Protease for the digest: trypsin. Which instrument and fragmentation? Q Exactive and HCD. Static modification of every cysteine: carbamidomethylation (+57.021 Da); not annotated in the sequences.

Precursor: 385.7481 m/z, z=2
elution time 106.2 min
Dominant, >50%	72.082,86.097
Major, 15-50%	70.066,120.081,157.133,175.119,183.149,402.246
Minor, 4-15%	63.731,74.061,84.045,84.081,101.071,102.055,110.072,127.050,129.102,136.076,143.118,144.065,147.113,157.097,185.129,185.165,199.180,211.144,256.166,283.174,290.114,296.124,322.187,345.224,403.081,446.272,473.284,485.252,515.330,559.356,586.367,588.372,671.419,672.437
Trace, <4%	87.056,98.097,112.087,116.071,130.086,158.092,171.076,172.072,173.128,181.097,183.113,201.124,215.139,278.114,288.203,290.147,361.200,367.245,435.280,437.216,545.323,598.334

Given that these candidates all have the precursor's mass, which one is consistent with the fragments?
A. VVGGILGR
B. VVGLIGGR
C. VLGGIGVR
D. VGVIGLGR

Best fit: D

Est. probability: 0.99
Marked peaks:
V immonium	72.082
L/I immonium	86.097
R-NH3 immonium	112.087
a2	129.102
b2	157.097
y1-NH3	158.092
y1	175.119
b3	256.166
y3	345.224
y4	402.246
y5	515.330
y7	671.419